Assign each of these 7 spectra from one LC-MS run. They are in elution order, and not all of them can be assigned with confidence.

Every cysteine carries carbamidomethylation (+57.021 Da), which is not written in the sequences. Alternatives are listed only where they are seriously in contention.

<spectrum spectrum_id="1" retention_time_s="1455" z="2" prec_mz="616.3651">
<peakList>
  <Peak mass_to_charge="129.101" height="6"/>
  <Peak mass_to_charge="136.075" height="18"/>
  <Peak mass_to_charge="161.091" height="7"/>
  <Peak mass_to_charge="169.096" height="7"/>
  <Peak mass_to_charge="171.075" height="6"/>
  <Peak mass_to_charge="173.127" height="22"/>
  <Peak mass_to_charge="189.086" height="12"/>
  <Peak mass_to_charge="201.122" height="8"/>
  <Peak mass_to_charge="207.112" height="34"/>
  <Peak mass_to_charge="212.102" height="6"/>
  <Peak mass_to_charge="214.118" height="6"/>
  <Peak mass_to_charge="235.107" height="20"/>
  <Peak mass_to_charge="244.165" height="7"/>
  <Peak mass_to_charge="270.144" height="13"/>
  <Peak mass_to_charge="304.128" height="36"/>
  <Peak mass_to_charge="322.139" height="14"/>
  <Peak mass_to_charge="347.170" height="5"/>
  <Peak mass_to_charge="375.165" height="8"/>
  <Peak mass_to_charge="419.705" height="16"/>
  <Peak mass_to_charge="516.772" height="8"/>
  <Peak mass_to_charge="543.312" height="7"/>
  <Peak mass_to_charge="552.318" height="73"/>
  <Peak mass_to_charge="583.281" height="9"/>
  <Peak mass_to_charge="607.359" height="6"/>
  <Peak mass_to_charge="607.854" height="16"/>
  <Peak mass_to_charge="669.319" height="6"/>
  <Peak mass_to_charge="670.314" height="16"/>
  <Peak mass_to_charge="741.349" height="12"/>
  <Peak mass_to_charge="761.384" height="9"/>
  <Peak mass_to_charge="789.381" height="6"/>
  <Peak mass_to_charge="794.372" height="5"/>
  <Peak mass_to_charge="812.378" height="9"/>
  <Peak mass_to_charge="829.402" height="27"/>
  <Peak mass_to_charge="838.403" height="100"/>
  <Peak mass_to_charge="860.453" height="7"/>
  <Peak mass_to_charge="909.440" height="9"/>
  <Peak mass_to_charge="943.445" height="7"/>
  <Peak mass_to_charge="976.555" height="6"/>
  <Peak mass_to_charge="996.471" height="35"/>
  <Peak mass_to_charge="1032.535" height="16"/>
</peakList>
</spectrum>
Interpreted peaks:
m/z 976.555: y(8)+
m/z 543.312: b(9)++
m/z 129.101: y(1)-H2O+
m/z 607.359: precursor-H2O++
m/z 607.854: precursor-NH3++
Candidate peptides:
- VREFIIGNRK, 60%
- none of these, 40%
Likely interfering peptide: AYSAPASGSYTR (2+), giving b(2)+ 235.107, b(3)+ 322.139, y(5)+ 583.281, y(6)+ 670.314, y(7)+ 741.349, y(8)+ 838.403, y(9)+ 909.440, y(10)+ 996.471

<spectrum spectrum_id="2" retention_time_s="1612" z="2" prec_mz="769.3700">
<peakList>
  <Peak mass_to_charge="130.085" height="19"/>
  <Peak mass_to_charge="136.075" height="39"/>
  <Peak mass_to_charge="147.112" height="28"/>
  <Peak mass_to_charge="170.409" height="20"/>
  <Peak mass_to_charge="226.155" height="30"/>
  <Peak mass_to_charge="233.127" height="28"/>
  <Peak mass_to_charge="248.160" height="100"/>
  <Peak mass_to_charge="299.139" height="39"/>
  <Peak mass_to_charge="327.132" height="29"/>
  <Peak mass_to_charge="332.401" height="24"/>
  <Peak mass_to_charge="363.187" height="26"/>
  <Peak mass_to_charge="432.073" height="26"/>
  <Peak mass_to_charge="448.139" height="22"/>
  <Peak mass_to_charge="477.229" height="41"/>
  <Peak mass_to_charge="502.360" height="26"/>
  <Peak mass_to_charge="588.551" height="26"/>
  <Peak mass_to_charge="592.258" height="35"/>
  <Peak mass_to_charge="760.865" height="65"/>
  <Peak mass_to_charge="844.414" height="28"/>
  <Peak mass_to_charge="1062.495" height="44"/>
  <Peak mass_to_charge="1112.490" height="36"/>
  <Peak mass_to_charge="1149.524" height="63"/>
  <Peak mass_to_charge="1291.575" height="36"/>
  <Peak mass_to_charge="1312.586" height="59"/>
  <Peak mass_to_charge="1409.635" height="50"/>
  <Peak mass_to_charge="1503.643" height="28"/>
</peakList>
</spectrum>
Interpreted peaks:
m/z 147.112: y(1)+ +K
m/z 248.160: y(2)+ +T
m/z 363.187: y(3)+ +D
m/z 477.229: y(4)+ +N
m/z 592.258: y(5)+ +D
m/z 1062.495: y(9)+
m/z 1149.524: y(10)+ +S
m/z 1312.586: y(11)+ +Y
m/z 1409.635: y(12)+ +P
m/z 226.155: b(2)+ +KP
m/z 130.085: y(1)-NH3+
m/z 760.865: precursor-NH3++
m/z 136.075: immonium Y
Candidate peptides:
- KPYSDELIDNDTK, 99%
Monoisotopic mass: 1536.7308 Da | Residues the ladder does not order: D5-I8

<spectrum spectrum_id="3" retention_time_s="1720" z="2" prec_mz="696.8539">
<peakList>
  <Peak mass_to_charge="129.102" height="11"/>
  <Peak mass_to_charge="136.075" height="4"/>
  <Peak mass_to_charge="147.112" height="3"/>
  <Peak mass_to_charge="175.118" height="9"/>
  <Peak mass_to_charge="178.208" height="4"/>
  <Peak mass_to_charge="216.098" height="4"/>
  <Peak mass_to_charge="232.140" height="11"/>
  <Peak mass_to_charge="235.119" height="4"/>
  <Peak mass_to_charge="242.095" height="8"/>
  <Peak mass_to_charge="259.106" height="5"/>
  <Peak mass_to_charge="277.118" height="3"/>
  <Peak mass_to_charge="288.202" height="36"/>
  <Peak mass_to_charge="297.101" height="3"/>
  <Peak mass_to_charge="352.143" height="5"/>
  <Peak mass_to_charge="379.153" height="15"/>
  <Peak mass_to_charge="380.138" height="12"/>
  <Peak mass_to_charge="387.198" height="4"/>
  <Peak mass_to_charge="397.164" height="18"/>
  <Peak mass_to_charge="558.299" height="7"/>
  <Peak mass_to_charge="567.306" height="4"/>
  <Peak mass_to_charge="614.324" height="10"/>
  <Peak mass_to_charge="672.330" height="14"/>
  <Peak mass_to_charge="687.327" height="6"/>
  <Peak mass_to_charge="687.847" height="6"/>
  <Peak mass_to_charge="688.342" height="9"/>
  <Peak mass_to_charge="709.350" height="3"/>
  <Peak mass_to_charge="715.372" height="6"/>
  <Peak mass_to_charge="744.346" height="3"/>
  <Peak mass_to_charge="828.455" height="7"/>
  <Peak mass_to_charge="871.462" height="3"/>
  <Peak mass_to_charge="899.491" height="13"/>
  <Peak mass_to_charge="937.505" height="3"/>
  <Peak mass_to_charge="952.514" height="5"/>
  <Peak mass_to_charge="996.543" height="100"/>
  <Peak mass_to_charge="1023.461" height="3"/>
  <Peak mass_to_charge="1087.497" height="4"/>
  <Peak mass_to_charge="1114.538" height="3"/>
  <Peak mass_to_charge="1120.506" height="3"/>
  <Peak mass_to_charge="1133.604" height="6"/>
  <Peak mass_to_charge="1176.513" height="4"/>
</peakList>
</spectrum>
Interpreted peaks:
m/z 175.118: y(1)+ +R
m/z 288.202: y(2)+ +L
m/z 614.324: y(5)+ +PND
m/z 715.372: y(6)+ +T
m/z 828.455: y(7)+ +L
m/z 899.491: y(8)+ +A
m/z 996.543: y(9)+ +P
m/z 1133.604: y(10)+ +H
m/z 567.306: y(10)++
m/z 397.164: b(3)+ +QMH
m/z 558.299: y(10)-H2O++
m/z 242.095: b(2)-H2O+
m/z 379.153: b(3)-H2O+
m/z 380.138: b(3)-NH3+
m/z 1087.497: b(10)-H2O+
m/z 687.847: precursor-H2O++
m/z 688.342: precursor-NH3++
m/z 235.119: internal HP
Candidate peptides:
- QMHPALTPNDLR, 99%
Monoisotopic mass: 1391.6980 Da | Residues the ladder does not order: Q1-M2, P8-D10

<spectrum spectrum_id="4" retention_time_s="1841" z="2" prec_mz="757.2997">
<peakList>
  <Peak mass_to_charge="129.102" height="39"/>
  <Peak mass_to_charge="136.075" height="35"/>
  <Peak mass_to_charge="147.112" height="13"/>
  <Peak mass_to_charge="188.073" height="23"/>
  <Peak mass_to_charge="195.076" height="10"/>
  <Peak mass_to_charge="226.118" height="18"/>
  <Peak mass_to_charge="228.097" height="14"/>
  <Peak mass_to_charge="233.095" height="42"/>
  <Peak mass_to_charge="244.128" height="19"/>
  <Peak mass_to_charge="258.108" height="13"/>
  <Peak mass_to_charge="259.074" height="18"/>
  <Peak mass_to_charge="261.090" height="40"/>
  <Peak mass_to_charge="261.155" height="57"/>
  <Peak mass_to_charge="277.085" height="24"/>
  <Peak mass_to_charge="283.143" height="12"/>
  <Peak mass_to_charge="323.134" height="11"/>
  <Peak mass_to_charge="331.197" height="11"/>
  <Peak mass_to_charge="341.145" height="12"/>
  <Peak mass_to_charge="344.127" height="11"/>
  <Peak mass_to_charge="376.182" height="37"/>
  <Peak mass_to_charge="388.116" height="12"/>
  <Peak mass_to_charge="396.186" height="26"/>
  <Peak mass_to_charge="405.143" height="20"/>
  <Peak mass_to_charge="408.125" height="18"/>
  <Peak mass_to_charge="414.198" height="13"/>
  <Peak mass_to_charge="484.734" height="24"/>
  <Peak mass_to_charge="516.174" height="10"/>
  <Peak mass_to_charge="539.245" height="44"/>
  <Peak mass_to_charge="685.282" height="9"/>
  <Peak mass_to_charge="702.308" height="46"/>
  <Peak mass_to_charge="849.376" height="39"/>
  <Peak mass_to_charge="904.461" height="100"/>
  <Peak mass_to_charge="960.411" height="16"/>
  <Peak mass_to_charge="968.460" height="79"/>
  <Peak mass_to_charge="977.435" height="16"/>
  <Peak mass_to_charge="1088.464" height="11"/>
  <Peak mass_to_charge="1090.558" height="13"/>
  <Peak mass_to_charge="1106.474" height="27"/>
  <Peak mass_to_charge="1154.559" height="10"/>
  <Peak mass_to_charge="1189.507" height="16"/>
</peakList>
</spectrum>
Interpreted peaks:
m/z 147.112: y(1)+ +K
m/z 261.155: y(2)+ +N
m/z 376.182: y(3)+ +D
m/z 539.245: y(4)+ +Y
m/z 702.308: y(5)+ +Y
m/z 849.376: y(6)+ +F
m/z 977.435: y(7)+ +Q
m/z 1106.474: y(8)+ +E
m/z 277.085: b(2)+ +M(+15.99)E
m/z 408.125: b(3)+ +M
m/z 129.102: y(1)-H2O+
m/z 244.128: y(2)-NH3+
m/z 685.282: y(5)-NH3+
m/z 960.411: y(7)-NH3+
m/z 1088.464: y(8)-H2O+
m/z 259.074: b(2)-H2O+
m/z 344.127: b(3)-CH4SO+
m/z 233.095: internal EM-CO
m/z 258.108: internal EQ
m/z 261.090: internal EM
m/z 136.075: immonium Y
Candidate peptides:
- M(+15.99)EMEQFYYDNK, 55%
- MEM(+15.99)EQFYYDNK, 45%
The doubt is over which residue is modified.

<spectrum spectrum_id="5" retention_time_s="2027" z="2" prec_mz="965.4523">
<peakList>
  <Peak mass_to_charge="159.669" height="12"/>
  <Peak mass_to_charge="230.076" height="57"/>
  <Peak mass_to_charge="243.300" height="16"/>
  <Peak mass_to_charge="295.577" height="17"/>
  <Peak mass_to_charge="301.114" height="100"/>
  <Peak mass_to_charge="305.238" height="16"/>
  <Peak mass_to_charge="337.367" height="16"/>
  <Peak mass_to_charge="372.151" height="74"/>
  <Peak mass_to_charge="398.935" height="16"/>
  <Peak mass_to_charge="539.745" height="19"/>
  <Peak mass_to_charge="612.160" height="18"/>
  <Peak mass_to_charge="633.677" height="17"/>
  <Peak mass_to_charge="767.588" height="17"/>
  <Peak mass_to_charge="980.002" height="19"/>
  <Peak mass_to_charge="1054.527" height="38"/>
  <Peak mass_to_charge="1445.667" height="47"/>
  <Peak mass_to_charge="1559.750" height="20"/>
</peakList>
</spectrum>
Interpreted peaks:
m/z 1054.527: y(9)+
m/z 1445.667: y(12)+ +NNY
m/z 230.076: b(2)+ +ND
m/z 301.114: b(3)+ +A
m/z 372.151: b(4)+ +A
Candidate peptides:
- NDAAINNYTTMESMVKK, 90%
Monoisotopic mass: 1928.8972 Da | Residues the ladder does not order: N1-D2, N6-Y8, T9-K17

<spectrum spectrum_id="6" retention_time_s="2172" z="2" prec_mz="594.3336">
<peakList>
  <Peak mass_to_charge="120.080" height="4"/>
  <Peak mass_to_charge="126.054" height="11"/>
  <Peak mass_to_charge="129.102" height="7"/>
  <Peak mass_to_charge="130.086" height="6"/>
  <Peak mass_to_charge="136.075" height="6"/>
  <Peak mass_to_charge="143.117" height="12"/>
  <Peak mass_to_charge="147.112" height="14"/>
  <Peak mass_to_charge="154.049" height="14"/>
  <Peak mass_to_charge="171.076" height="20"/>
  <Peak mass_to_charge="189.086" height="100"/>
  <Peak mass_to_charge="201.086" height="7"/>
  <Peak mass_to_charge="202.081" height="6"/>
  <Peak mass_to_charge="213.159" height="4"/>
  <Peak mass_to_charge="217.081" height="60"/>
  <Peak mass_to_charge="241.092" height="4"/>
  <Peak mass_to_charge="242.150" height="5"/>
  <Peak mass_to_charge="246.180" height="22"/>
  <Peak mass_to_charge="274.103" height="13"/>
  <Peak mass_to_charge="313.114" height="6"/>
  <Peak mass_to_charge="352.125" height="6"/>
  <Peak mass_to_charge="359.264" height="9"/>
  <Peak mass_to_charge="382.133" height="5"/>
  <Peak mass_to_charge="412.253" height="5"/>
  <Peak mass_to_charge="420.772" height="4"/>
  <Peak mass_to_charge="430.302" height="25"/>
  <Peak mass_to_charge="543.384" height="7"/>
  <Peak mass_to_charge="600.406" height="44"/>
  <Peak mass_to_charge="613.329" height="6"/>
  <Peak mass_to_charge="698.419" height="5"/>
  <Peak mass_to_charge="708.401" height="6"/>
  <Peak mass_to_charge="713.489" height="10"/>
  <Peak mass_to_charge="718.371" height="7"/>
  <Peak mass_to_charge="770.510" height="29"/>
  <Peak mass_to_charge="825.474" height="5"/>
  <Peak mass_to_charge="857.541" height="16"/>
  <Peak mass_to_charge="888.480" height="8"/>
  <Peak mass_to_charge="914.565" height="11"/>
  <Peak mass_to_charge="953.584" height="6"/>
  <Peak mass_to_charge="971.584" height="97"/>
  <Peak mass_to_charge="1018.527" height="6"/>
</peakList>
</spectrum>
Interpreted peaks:
m/z 147.112: y(1)+ +K
m/z 246.180: y(2)+ +V
m/z 359.264: y(3)+ +I
m/z 430.302: y(4)+ +A
m/z 543.384: y(5)+ +L
m/z 600.406: y(6)+ +G
m/z 713.489: y(7)+ +L
m/z 770.510: y(8)+ +G
m/z 857.541: y(9)+ +S
m/z 914.565: y(10)+ +G
m/z 971.584: y(11)+ +G
m/z 217.081: b(2)+ +SE
m/z 274.103: b(3)+ +G
m/z 129.102: y(1)-H2O+
m/z 130.086: y(1)-NH3+
m/z 313.114: b(4)-H2O+
m/z 189.086: a(2)+
m/z 202.081: internal GGS
m/z 213.159: internal IV
m/z 242.150: internal GLA
Candidate peptides:
- SEGGSGLGLAIVK, 99%
Monoisotopic mass: 1186.6558 Da | Residues the ladder does not order: S1-E2

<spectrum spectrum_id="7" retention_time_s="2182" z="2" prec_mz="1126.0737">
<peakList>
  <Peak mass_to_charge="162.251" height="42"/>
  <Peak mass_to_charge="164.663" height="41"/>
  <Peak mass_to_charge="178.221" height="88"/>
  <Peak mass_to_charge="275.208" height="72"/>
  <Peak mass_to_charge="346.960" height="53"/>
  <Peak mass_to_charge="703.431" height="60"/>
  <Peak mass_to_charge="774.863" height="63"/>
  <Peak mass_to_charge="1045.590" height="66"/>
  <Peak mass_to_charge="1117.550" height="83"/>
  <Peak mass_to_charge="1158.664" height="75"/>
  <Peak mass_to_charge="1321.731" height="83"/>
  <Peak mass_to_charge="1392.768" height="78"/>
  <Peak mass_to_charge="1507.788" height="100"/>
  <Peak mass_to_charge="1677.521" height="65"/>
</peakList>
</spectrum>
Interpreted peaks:
m/z 275.208: y(2)+ +KK
m/z 703.431: y(6)+
m/z 1045.590: y(9)+ +NDI
m/z 1158.664: y(10)+ +I
m/z 1321.731: y(11)+ +Y
m/z 1392.768: y(12)+ +A
m/z 1507.788: y(13)+ +D
m/z 774.863: b(13)++
m/z 1117.550: precursor-NH3++
Candidate peptides:
- ETKEQQDAYINDISEVIKK, 90%
Monoisotopic mass: 2250.1380 Da | Residues the ladder does not order: E1-Q6, N11-I13, S14-I17

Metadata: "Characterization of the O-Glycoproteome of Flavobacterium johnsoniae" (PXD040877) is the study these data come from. Taxonomy: Flavobacterium johnsoniae UW101. The sample: strain: UW101; extract: SDS-PAGE gel bands, trypsin digest. Protease for the digest: trypsin. Note that the instrument was Orbitrap Fusion Lumos.